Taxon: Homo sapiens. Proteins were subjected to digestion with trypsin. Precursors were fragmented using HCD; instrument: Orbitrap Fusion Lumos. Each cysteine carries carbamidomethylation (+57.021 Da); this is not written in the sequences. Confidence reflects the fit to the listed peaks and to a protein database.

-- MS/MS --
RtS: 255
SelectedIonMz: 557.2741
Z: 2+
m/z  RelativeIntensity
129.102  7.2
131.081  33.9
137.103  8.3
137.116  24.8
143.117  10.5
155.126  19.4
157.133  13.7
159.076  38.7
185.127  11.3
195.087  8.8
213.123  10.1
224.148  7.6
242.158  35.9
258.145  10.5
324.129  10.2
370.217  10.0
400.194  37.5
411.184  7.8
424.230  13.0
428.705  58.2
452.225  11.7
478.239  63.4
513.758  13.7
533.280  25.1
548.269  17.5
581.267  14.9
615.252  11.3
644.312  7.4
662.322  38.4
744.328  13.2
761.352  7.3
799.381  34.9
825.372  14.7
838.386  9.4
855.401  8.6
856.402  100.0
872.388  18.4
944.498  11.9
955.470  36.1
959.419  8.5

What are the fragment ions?
- y1 +K[Label:13C(6)15N(2)], 155.126
- y2 +S, 242.158
- y3 +Q, 370.217
- y4 +Y, 533.280
- y5 +E, 662.322
- y6 +H, 799.381
- y6²⁺, 400.194
- y7 +G, 856.402
- y7²⁺, 428.705
- y8 +V, 955.470
- y8²⁺, 478.239
- y9²⁺ +A, 513.758
- b2 +SA, 159.076
- b3 +V, 258.145
- b5 +GH, 452.225
- b6 +E, 581.267
- b7 +Y, 744.328
- b8 +Q, 872.388
- b9 +S, 959.419
- y1-H2O, 137.116
- y2-H2O, 224.148
- y5-H2O, 644.312
- y7-H2O, 838.386
- a2, 131.081
- a5, 424.230
- parent-H2O²⁺, 548.269
- internal GH, 195.087
- internal GHE, 324.129

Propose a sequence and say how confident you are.
SAVGHEYQSK[Label:13C(6)15N(2)] 0.99

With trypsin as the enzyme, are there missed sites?
Zero.

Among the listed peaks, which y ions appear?
y1, y2, y3, y4, y5, y6, y7, y8 and y9.

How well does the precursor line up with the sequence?
The calculated value is m/z 557.2744, and the resulting error is -0.5 ppm.